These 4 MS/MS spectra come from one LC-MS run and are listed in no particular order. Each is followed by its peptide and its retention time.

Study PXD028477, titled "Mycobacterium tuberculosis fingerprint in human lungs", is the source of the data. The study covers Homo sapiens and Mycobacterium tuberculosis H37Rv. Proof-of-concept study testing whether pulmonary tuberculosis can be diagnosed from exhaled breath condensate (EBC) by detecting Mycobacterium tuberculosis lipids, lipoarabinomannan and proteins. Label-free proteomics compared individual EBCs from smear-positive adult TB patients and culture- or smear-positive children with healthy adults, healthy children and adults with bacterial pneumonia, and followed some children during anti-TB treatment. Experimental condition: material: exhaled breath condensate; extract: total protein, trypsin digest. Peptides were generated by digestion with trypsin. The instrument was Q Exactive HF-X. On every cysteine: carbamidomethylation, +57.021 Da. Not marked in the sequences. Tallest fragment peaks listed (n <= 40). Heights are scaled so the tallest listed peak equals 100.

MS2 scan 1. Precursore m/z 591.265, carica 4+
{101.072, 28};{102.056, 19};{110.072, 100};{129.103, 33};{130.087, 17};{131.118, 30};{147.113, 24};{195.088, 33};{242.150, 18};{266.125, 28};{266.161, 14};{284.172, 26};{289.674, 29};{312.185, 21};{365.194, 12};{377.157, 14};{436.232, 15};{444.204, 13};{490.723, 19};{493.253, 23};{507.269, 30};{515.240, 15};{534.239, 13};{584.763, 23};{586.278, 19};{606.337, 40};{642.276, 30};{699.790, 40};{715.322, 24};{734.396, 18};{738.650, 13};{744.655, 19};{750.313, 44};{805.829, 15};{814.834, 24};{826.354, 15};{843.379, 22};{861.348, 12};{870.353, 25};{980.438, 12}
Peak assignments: 147.113 is y1 +K; 284.172 is y2 +H; 444.204 is y3 +C; 515.240 is y4 +A; 586.278 is y5 +A; 715.322 is y6 +E; 843.379 is y7 +Q; 980.438 is y8 +H; 490.723 is y8^2; 534.239 is y9^2 +S; 584.763 is y10^2 +T; 642.276 is y11^2 +D; 699.790 is y12^2 +D; 750.313 is y13^2 +T; 814.834 is y14^2 +E; 242.150 is b2 +LQ; 436.232 is b4 +GH; 507.269 is b5 +A; 606.337 is b6 +V; 734.396 is b7 +Q; 129.103 is y1-H2O; 130.087 is y1-NH3; 266.161 is y2-H2O; 826.354 is y7-NH3; 805.829 is y14-H2O^2; 870.353 is y15-NH3^2; 195.088 is internal-GH; 266.125 is internal-HQ; 365.194 is internal-GHAV; 101.072 is immonium Q; 102.056 is immonium E; 110.072 is immonium H
Assignment: LQGHAVQETDDTSHQEAACHK
ID confidence: 0.99
RT: 16.7 min

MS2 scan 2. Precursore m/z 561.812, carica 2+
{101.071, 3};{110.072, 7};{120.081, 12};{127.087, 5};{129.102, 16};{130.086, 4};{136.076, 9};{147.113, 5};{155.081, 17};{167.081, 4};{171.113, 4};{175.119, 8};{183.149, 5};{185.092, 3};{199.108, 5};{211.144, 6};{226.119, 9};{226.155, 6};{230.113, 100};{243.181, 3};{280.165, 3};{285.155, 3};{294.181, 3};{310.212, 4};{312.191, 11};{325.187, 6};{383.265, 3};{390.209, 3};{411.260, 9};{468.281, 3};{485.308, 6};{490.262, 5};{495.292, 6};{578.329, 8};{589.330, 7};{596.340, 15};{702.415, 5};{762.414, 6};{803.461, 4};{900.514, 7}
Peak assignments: 230.113 is y3 +PGG; 199.108 is b2 +TP; 312.191 is b3 +I; 411.260 is b4 +V; 468.281 is b5 +G; 596.340 is b6 +Q; 325.187 is y4-H2O; 294.181 is b3-H2O; 578.329 is b6-H2O; 762.414 is b8-H2O; 171.113 is a2; 383.265 is a4; 127.087 is internal-PG-CO; 155.081 is internal-PG; 167.081 is internal-PS-H2O; 183.149 is internal-PI-CO; 185.092 is internal-PS; 211.144 is internal-PI; 226.119 is internal-QP; 285.155 is internal-VGQ; 310.212 is internal-PIV; 495.292 is internal-PIVGQ; 101.071 is immonium Q
Assignment: TPIVGQPSIPGG
ID confidence: 0.99
RT: 43.8 min

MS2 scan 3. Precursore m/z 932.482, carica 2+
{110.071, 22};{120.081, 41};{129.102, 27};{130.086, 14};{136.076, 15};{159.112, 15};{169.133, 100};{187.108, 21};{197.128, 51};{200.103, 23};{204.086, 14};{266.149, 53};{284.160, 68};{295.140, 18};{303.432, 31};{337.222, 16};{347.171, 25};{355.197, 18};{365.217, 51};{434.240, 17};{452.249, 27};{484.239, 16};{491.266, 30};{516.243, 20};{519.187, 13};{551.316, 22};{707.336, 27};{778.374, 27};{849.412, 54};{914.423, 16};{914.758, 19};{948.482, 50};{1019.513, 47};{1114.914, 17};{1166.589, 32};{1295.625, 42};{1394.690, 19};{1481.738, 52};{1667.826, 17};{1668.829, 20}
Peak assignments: 491.266 is y4; 707.336 is y6 +TD; 778.374 is y7 +A; 849.412 is y8 +A; 948.482 is y9 +V; 1019.513 is y10 +A; 1166.589 is y11 +F; 1295.625 is y12 +E; 1394.690 is y13 +V; 1481.738 is y14 +S; 1667.826 is y16 +SV; 197.128 is b2 +PV; 284.160 is b3 +S; 129.102 is y1-H2O; 130.086 is y1-NH3; 266.149 is b3-H2O; 365.217 is b4-H2O; 452.249 is b5-H2O; 551.316 is b6-H2O; 169.133 is a2; 159.112 is internal-VS-CO; 187.108 is internal-VS; 120.081 is immonium F; 1668.829 is y16 isotope
Assignment: PVSVSVEFAVAATDCIAK
ID confidence: 0.99
RT: 72.2 min

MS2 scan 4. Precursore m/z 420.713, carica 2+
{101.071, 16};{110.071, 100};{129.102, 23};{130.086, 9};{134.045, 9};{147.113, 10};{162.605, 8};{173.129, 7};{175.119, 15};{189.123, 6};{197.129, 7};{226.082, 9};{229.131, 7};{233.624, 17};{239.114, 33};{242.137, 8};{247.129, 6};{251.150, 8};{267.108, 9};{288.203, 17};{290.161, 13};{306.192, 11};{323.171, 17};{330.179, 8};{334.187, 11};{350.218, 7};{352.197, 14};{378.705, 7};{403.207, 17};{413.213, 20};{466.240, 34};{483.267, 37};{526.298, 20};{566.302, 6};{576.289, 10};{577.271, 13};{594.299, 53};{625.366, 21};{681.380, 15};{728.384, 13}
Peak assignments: 134.045 is y1 +D; 247.129 is y2 +I; 239.114 is b2 +HT; 352.197 is b3 +L; 466.240 is b4 +N; 233.624 is b4^2; 594.299 is b5 +Q; 334.187 is b3-H2O; 576.289 is b5-H2O; 577.271 is b5-NH3; 566.302 is a5; 101.071 is immonium Q; 110.071 is immonium H
Assignment: HTLNQID
ID confidence: 0.98
RT: 18.4 min